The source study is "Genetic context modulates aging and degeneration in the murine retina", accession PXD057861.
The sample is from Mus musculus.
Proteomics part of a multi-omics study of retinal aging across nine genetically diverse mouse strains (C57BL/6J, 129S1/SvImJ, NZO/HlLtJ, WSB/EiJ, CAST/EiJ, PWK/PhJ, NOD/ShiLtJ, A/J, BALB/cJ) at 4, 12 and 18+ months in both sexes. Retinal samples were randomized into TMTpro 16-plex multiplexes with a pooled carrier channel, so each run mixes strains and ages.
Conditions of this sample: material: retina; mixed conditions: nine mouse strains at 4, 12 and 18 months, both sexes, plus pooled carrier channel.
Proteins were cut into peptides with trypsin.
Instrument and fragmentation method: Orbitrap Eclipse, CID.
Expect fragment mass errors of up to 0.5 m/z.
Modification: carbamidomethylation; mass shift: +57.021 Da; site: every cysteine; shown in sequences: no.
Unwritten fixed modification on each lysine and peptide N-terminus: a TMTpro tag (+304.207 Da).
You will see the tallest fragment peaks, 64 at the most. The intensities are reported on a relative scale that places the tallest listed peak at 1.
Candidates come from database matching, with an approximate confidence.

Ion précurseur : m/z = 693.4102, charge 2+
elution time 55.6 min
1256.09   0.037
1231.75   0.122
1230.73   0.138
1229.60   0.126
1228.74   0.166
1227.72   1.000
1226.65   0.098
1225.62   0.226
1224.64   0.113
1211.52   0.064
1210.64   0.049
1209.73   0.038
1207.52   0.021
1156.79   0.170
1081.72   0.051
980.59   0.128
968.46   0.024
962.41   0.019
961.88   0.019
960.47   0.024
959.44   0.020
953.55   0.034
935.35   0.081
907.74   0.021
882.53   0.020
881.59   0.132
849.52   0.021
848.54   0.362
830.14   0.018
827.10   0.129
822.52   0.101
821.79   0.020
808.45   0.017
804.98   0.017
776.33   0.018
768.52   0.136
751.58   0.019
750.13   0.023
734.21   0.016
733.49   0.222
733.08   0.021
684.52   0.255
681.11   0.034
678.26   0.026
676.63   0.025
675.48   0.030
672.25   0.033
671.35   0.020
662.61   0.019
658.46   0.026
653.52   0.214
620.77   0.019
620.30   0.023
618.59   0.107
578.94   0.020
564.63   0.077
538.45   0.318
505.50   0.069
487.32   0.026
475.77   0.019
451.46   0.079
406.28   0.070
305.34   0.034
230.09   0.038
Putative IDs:
- TVIDDSK 0.99
Monoisotopic mass: 1384.8059 Da
Explained intensity: 38%
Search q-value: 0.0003
Protein match: Aryl-hydrocarbon-interacting protein-like 1 (Aipl1, Q924K1)
Protein positions: 47-53
Taxon: Mus musculus
Measured neutral mass: 1384.806 Da
Annotation:
- 406.28: b1
- 451.46: y1
- 487.32: b2-H2O
- 505.50: b2
- 538.45: y2
- 618.59: b3
- 653.52: y3
- 684.52: precursor-H2O²⁺
- 733.49: b4
- 768.52: y4
- 848.54: b5
- 849.52: b5 iso1
- 881.59: y5
- 882.53: y5 iso1
- 980.59: y6